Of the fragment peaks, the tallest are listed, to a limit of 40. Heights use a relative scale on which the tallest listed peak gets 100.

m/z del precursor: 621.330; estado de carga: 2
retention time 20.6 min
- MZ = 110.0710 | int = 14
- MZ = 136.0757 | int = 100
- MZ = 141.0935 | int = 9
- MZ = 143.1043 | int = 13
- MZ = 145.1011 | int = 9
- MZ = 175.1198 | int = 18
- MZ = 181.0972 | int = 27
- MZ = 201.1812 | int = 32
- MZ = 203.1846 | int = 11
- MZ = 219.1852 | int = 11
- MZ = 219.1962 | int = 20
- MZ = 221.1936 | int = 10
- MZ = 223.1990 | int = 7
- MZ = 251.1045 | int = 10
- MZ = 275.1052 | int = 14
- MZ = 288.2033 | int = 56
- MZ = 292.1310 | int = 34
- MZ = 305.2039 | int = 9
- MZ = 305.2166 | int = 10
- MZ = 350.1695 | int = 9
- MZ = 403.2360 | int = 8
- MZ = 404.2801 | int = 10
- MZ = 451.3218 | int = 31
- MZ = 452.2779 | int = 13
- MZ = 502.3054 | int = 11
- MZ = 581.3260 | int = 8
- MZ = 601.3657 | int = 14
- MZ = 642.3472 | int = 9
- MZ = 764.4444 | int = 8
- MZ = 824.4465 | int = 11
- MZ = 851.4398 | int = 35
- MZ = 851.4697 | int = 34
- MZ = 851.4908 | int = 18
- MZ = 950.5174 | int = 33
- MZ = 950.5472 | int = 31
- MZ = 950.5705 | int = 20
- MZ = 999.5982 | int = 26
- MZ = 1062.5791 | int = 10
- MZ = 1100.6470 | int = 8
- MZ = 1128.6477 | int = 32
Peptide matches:
1. YQVSYVVDLR - 0.99
Calculated mass: 1240.6452 Da; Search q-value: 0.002; Order not shown by the fragments: Y1-Q2
Marked peaks: imm Y 136.0757 | y1 175.1198 | int(SY) 251.1045 | b2-NH3 275.1052 | y2 288.2033 | b2 292.1310 | y3 403.2360 | y4 502.3054 | y5 601.3657 | y6 764.4444 | y7 851.4697 | y8 950.5174

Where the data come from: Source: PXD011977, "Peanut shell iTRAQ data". Taxon: Arachis hypogaea. Recorded for this sample: run type: fraction series; material: shell; extract: high-pH reversed-phase peptide fraction; itraq channels: mixed treatment conditions. The digestion used trypsin. Data were collected on TripleTOF 5600.